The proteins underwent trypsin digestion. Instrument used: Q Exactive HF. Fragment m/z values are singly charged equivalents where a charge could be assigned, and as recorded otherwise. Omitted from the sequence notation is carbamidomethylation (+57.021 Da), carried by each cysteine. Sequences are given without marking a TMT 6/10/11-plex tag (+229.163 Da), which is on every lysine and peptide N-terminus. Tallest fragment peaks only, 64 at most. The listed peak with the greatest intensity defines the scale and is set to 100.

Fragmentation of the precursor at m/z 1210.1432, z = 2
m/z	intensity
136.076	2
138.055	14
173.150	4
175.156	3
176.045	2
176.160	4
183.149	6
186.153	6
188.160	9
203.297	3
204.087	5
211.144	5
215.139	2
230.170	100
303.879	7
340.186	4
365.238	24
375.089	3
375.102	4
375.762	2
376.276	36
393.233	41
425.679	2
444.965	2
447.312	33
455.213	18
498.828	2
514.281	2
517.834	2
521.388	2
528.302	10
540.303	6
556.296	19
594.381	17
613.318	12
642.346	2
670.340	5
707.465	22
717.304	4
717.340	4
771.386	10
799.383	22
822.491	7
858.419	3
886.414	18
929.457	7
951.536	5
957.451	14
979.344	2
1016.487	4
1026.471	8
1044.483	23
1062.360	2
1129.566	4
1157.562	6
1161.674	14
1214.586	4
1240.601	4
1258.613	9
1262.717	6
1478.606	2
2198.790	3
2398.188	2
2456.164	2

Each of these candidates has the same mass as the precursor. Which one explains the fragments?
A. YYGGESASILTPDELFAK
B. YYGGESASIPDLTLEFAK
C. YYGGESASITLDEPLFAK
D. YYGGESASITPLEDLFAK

D, namely YYGGESASITPLEDLFAK.

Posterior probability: 0.99
Matched peaks:
  230.170 cleaved tag
  393.233 b1
  376.276 y1
  447.312 y2
  365.238 a1
  1044.483 b8
  799.383 b5
  707.465 y4
  556.296 b2
  886.414 b6
  455.213 int PLED
  594.381 y3
  957.451 b7
  1161.674 y8
  613.318 b3
  528.302 a2
  771.386 a5
  1258.613 b10
  1026.471 b8-H2O
  822.491 y5
  929.457 a7
  1157.562 b9
  183.149 int PL-CO
  1262.717 y9
  670.340 b4
  211.144 int PL
  951.536 y6
  340.186 int PLE
  1240.601 b10-H2O
  1129.566 a9
  1016.487 a8
  858.419 a6
  642.346 a4
  136.076 imm(Y)
  215.139 int IT